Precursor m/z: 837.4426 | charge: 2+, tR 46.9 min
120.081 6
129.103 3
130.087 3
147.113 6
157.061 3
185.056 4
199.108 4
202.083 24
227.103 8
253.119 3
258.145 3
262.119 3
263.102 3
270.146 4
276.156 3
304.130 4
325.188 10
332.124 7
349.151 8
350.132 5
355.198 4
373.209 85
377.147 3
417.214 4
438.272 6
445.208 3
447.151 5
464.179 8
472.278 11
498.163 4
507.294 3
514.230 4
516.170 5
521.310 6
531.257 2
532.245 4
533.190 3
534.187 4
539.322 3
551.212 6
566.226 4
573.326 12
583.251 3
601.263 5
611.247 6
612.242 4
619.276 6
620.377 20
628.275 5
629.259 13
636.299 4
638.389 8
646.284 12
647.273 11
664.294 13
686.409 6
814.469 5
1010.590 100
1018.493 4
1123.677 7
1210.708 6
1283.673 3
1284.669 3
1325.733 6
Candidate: SNFDSLPVQITVPEK 0.99
Modifications: none
Calculated mass: 1672.8672 Da
Bond coverage: 12 of 14
Protein match: Disintegrin and metalloproteinase domain-containing protein 2 (ADAM2, Q99965)
Location: 18-32
Precursor neutral mass: 1672.871 Da
Ion assignments:
- Imm-F, 120.081
- y1-H2O, 129.103
- y1-NH3, 130.087
- y1, 147.113
- b2-NH3, 185.056
- int(PE-CO), 199.108
- b2, 202.083
- int(PE), 227.103
- y2-H2O, 258.145
- int(NF), 262.119
- int(FD), 263.102
- y2, 276.156
- int(PVQ), 325.188
- b3-NH3, 332.124
- b3, 349.151
- int(FDS), 350.132
- y3-H2O, 355.198
- y3, 373.209
- int(NFD), 377.147
- int(LPVQ), 438.272
- b4-NH3, 447.151
- b4, 464.179
- y4, 472.278
- b5-NH3, 534.187
- int(PVQIT), 539.322
- b5, 551.212
- y5, 573.326
- a6, 636.299
- int(PVQITV), 638.389
- b6-H2O, 646.284
- b6-NH3, 647.273
- b6, 664.294
- y6, 686.409
- y7, 814.469
- y9, 1010.590
- y10, 1123.677
- y11, 1210.708
- b12-H2O, 1283.673
- b12-H2O isotope, 1284.669
- y12, 1325.733

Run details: Sample species: Homo sapiens. Peptides were fragmented with HCD.